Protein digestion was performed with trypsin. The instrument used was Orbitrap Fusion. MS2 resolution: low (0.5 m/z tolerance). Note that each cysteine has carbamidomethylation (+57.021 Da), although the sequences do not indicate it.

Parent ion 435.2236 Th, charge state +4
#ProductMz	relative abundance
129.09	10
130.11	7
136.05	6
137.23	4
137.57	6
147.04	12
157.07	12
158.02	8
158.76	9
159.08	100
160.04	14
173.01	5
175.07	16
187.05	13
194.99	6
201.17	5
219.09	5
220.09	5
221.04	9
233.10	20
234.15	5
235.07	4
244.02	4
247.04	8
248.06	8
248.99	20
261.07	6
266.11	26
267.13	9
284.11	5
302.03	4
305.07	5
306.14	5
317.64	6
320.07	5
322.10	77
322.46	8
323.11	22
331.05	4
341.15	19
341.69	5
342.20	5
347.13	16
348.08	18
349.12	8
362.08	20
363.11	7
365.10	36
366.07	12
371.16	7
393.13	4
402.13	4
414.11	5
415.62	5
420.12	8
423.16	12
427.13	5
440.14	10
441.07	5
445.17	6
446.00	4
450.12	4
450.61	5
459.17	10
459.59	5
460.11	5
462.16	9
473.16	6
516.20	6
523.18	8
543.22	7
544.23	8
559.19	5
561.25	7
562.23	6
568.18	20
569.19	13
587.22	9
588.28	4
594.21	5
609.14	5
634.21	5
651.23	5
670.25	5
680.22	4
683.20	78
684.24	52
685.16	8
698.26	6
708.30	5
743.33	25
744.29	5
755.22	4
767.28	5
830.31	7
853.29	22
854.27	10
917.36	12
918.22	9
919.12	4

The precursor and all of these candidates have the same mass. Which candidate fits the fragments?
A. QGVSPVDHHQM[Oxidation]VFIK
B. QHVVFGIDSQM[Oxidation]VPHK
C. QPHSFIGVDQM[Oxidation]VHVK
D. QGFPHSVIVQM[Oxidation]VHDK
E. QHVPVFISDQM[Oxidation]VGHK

The peptide is QHVPVFISDQM[Oxidation]VGHK (E). Totals of matched b and y ions: 10 for A, 8 for B, 5 for C, 6 for D and 18 for E.

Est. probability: 0.99
Peak labels: 129.09 = y_1-H2O, 147.04 = y_1, 266.11 = b_2, 284.11 = y_2, 341.15 = y_3, 347.13 = b_3-H2O, 348.08 = b_3-NH3, 365.10 = b_3, 366.07 = b_3 iso1, 415.62 = y_7(2+), 423.16 = y_4-NH3, 440.14 = y_4, 445.17 = b_4-NH3, 459.17 = y_8(2+), 462.16 = b_4, 543.22 = b_5-H2O, 544.23 = b_5-NH3, 561.25 = b_5, 587.22 = y_5, 588.28 = y_5 iso1, 698.26 = y_6-NH3, 708.30 = b_6, 830.31 = y_7, 917.36 = y_8, 918.22 = y_8 iso1